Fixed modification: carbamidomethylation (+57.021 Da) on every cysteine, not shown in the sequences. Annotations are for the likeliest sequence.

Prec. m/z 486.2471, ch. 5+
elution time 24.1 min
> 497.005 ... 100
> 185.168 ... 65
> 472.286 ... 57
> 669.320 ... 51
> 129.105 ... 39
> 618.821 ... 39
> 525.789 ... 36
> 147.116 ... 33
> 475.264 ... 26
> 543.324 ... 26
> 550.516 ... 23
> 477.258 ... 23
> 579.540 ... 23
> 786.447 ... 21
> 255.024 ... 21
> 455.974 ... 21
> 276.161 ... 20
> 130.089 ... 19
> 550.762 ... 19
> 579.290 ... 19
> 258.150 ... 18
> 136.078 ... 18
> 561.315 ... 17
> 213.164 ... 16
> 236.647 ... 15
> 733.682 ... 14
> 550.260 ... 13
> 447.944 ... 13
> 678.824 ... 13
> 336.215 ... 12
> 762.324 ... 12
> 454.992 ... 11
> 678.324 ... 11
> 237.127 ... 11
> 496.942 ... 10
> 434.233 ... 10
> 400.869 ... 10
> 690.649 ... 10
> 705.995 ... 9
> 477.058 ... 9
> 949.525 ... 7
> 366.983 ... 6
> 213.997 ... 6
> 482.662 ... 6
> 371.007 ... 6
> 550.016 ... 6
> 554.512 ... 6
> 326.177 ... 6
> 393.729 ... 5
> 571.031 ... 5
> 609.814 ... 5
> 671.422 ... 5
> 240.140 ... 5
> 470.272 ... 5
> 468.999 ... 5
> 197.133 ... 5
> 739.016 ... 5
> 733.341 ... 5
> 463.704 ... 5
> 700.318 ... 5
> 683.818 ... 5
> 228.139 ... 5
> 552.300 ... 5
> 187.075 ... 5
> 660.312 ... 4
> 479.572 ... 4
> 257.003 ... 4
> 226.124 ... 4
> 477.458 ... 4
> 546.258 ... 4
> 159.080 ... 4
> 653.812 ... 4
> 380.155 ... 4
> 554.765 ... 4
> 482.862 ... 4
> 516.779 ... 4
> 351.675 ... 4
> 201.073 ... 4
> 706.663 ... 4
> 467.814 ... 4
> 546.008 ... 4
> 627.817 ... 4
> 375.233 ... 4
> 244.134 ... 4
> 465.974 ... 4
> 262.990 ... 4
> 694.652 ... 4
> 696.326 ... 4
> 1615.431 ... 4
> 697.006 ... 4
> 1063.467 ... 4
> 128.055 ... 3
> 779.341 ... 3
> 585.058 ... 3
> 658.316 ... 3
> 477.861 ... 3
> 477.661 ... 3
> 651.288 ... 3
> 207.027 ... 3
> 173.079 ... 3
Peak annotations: 147.116 = y1, 276.161 = y2, 375.233 = y3, 472.286 = y4, 236.647 = y4++, 543.324 = y5, 671.422 = y6, 336.215 = y6++, 786.447 = y7, 393.729 = y7++, 949.525 = y8, 475.264 = y8++, 525.789 = y9++, 618.821 = y11++, 129.105 = y1-H2O, 130.089 = y1-NH3, 258.150 = y2-H2O, 516.779 = y9-H2O++, 552.300 = y10-H2O++, 609.814 = y11-H2O++, 482.662 = p-H2O^5, 136.078 = immonium Y, 482.862 = p-H2O^5 isotope
Candidates: {"[Acetyl]-YGVTTLVRVCDATYDKAPVEK": "60%"}

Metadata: The sample derives from Homo sapiens. Proteolytic enzyme: trypsin. Fragmentation | HCD.